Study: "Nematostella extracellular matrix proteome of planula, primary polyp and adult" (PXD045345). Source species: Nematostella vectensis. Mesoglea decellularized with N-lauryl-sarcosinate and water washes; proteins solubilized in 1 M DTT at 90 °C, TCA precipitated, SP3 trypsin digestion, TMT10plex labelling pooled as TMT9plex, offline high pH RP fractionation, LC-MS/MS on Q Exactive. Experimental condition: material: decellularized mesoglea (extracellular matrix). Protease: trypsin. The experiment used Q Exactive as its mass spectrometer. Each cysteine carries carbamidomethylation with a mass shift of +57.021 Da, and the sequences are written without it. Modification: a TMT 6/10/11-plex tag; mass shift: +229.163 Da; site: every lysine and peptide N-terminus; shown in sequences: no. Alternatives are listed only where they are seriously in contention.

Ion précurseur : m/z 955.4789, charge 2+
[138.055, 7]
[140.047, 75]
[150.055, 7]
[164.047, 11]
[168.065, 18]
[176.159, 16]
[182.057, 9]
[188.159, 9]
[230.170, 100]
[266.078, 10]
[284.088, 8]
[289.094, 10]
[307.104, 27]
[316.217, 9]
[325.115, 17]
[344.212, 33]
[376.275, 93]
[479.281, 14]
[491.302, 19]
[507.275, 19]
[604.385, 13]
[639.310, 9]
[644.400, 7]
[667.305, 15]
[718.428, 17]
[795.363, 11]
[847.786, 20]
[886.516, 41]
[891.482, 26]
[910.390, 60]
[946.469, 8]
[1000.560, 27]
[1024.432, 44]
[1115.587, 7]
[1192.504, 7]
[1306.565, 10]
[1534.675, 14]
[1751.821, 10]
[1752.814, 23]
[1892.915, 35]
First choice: NYCQDNPANLDK
ID confidence: confident
Other contenders: nothing close
Modified residues: only the fixed ones | Formula: C75[13C]8H130N20[15N]2O27S | Matched intensity: 63% | Cleavages seen: 10 of 11 | Source protein: Vacuolar protein sorting-associated protein 18 homolog (NEMVEDRAFT_v1g85536, A7RKZ9) | Protein positions: 389-400 | Organism: Nematostella vectensis | Neutral mass: 1908.943 Da
Fragment matches: 230.170 tag ion | 289.094 internal CQ | 316.217 a1+ | 344.212 b1+ | 376.275 y1+ | 479.281 a2+ | 491.302 y2+ | 507.275 b2+ | 604.385 y3+ | 639.310 a3+ | 667.305 b3+ | 718.428 y4+ | 795.363 b4+ | 886.516 y6+ | 910.390 b5+ | 946.469 precursor-H2O++ | 1000.560 y7+ | 1024.432 b6+ | 1115.587 y8+ | 1306.565 b9+ | 1534.675 b11+